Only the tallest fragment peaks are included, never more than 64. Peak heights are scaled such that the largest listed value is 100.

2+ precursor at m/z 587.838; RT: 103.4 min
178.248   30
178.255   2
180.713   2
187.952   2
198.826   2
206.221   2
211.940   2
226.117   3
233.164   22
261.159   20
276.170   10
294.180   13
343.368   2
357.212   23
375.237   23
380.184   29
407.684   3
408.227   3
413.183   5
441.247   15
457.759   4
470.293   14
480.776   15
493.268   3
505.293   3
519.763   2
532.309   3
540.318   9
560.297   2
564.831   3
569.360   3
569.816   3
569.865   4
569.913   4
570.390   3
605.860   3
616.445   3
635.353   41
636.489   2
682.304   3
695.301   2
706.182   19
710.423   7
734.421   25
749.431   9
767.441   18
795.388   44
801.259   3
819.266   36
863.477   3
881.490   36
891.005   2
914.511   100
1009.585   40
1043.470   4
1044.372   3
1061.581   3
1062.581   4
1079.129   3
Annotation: y2 at 294.18, y3 at 441.25, y4 at 540.32, y6 at 710.42, y7 at 767.44, y8 at 914.51, y8++ at 457.76, y9 at 1061.58, b2 at 261.16, b3 at 408.23, b6 at 635.35, b7 at 734.42, b8 at 881.49, b9 at 1009.59, b9++ at 505.29, y2-H2O at 276.17, b8-H2O at 863.48, a2 at 233.16, internal-VFK at 375.24, y9 isotope at 1062.58
Possible peptides: {"IFFGGLVFKF": "99%"}
PTMs: none
Formula: C63H87N11O11
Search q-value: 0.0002
Taxon: Homo sapiens
Measured neutral mass: 1173.661 Da

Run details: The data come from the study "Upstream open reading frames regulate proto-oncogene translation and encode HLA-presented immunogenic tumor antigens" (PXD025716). Sample organism: Homo sapiens. Experimental condition: material: CD34-enriched hematopoietic progenitor cells from mobilized blood; clinical group: benign (no hematological malignancy); extract: HLA class I peptides (W6/32 immunoaffinity); method: nano-LC-MS/MS, Orbitrap Fusion Lumos, CID, positive. Enzyme: none (no digestion step). The fragments were produced by CID.